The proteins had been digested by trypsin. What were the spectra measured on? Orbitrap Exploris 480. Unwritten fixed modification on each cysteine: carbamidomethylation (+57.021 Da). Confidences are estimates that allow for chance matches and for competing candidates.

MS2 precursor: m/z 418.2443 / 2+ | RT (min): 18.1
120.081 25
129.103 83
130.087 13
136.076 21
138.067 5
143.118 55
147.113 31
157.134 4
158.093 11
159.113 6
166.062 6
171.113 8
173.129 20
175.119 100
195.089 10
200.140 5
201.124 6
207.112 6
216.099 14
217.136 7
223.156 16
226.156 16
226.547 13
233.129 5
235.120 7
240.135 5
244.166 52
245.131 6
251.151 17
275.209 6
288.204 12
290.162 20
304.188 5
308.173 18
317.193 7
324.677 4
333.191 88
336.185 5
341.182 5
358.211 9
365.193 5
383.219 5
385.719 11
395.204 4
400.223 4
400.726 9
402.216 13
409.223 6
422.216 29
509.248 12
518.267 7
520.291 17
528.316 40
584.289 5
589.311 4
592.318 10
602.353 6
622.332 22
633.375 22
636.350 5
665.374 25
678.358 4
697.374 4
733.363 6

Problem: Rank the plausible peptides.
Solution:
1. GIHGLNPK (99%)

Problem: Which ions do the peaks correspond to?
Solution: y1 = 147.113, y2 = 244.166, y3 = 358.211, y5 = 528.316, y6 = 665.374, y6 2+ = 333.191, b2 = 171.113, b3 = 308.173, b4 = 365.193, b6 = 592.318, y1-H2O = 129.103, y1-NH3 = 130.087, y2-H2O = 226.156, y3-NH3 = 341.182, y6-NH3 2+ = 324.677, b3-H2O = 290.162, b7-H2O 2+ = 336.185, a2 = 143.118, int HGLN = 422.216

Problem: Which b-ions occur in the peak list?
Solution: b2, b3, b4 and b6.

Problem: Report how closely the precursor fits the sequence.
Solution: m/z (calc) = 418.2429; error = +3.4 ppm.

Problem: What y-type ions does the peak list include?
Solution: y1, y2, y3, y5 and y6.

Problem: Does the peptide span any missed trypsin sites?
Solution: Count: 0.